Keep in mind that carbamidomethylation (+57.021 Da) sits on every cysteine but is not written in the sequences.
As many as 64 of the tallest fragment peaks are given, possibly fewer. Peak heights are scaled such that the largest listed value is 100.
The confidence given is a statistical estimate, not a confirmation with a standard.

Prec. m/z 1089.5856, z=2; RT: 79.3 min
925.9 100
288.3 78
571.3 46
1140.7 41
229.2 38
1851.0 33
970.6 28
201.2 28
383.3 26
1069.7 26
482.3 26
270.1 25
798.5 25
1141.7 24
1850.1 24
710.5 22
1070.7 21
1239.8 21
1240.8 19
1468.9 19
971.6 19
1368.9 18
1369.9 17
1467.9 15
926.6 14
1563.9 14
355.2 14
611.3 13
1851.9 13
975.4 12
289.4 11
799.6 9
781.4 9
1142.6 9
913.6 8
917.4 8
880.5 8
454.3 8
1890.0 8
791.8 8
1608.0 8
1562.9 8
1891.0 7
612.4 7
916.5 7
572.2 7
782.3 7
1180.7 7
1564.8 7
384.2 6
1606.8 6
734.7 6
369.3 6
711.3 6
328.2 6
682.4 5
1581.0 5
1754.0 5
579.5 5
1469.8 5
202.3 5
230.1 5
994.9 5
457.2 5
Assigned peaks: 288.3 -> y2, 571.3 -> y5, 798.5 -> y7, 913.6 -> y8, 970.6 -> y9, 1069.7 -> y10, 1140.7 -> y11, 1239.8 -> y12, 1368.9 -> y13, 1467.9 -> y14, 734.7 -> y14^2, 1581.0 -> y15, 1850.1 -> y18, 925.9 -> y18^2, 975.4 -> y19^2, 229.2 -> b2, 328.2 -> b3, 482.3 -> b5, 710.5 -> b7, 1606.8 -> b16, 1890.0 -> b19, 457.2 -> y4-NH3, 1562.9 -> y15-H2O, 1563.9 -> y15-NH3, 579.5 -> b6-H2O, 201.2 -> a2, 454.3 -> a5, 682.4 -> a7, 781.4 -> a8 or y7-NH3, 572.2 -> y5 M+1, 711.3 -> b7 M+1, 799.6 -> y7 M+1, 971.6 -> y9 M+1, 1070.7 -> y10 M+1, 1141.7 -> y11 M+1, 1240.8 -> y12 M+1, 1369.9 -> y13 M+1, 1564.8 -> y15-NH3 M+1, 1851.0 -> y18 M+1, 1891.0 -> b19 M+1
Assignment: DIVPGDIVEVAVGDKVPADIR via the M+1 peak
P(correct): 45%
Precursor neutral mass: 2177.157 Da (M+1 peak)

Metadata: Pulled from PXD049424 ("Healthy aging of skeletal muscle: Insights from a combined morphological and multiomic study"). The sample originates from Homo sapiens. Sample conditions: material: skeletal muscle biopsy; clinical group: healthy (no neuromuscular disorder); extract: whole tissue protein lysate, tryptic digest. Digest: trypsin. Fragmentation: HCD; instrument: Orbitrap Fusion Lumos. Fragment tolerance: 0.5 m/z.